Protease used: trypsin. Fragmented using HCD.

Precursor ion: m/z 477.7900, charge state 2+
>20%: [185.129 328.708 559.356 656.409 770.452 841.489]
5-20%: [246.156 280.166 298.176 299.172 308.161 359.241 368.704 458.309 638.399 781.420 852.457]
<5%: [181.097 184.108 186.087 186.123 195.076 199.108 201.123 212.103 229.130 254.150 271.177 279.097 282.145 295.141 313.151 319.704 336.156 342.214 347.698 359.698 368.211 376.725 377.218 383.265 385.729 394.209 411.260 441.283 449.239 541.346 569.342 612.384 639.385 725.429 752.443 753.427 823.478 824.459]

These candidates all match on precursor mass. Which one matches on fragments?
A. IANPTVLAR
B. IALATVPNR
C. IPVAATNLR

A.

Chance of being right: 99%
Peaks accounted for:
* 656.409 = y6
* 770.452 = y7
* 185.129 = b2
* 841.489 = y8
* 328.708 = y6(2+)
* 559.356 = y5
* 458.309 = y4
* 359.241 = y3
* 246.156 = y2
* 299.172 = b3
* 638.399 = y6-H2O
* 280.166 = int. PTV-H2O
* 298.176 = int. PTV
* 186.087 = int. AN
* 199.108 = int. PT
* 753.427 = y7-NH3
* 639.385 = y6-NH3
* 541.346 = y5-H2O
* 342.214 = y3-NH3
* 212.103 = int. NP
* 376.725 = y7-H2O(2+)
* 411.260 = int. PTVL
* 229.130 = y2-NH3
* 181.097 = int. PT-H2O
* 752.443 = y7-H2O
* 295.141 = int. NPT-H2O
* 201.123 = int. TV
* 271.177 = a3
* 441.283 = y4-NH3
* 824.459 = y8-NH3
* 377.218 = y7-NH3(2+)
* 184.108 = int. NP-CO
* 823.478 = y8-H2O
* 319.704 = y6-H2O(2+)
* 385.729 = y7(2+)
* 282.145 = b3-NH3
* 313.151 = int. NPT